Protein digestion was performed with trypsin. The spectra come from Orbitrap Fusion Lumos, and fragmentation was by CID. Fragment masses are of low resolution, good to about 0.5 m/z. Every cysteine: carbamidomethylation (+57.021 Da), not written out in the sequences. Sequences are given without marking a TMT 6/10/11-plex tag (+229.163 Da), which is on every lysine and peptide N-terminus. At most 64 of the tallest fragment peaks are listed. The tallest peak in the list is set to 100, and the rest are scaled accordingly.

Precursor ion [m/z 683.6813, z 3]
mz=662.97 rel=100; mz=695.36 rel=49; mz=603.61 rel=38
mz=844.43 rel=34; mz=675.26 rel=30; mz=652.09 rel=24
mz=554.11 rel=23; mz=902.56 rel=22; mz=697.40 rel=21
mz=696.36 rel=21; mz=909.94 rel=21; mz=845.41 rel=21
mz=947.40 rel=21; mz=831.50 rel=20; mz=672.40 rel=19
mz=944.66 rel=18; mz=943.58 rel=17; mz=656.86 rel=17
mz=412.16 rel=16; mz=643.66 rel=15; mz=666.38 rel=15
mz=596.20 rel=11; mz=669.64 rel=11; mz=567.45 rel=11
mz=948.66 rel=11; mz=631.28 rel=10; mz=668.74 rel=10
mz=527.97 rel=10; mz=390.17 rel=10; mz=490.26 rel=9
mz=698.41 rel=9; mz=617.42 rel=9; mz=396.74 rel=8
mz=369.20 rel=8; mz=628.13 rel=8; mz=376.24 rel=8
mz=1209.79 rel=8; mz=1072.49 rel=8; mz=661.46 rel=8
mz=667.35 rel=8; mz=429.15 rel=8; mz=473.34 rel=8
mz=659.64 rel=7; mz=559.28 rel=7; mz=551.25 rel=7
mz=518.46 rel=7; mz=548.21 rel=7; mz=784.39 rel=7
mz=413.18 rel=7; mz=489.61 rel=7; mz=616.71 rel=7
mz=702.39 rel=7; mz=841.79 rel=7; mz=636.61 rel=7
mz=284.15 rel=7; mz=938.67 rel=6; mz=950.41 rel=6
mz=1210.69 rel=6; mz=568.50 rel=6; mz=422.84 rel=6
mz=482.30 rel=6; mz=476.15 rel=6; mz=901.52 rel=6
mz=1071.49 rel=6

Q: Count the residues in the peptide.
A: 15 residues long.

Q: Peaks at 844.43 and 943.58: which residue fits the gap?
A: Here the gap is 99.15, a match for valine (V) with its residue mass of 99.07.

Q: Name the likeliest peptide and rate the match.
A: M(ox)GNFPWQVFTNIHGR
Probability correct: 99%

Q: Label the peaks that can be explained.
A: b4 (695.36), b8(2+) (603.61), y7 (844.43), b7(2+) (554.11), y6 (697.40), b4 13C (696.36), b13(2+) (909.94), y7 13C (845.41), y8 (943.58), y5 (596.20), y6 13C (698.41), b5(2+) (396.74), y3 (369.20), b3 (548.21), b11(2+) (784.39), y7(2+) (422.84), y4 (482.30), y9 (1071.49)

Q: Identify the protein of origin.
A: Complement C1r subcomponent (C1R, P00736), residues 472 to 486.

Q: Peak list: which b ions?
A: b3, b4, b5, b7, b8, b11 and b13.

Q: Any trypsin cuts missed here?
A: Count: 0.

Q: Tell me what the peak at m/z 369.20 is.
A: The ion observed at m/z 369.20 is y3. It represents the last 3 residues (HGR), charge 1+.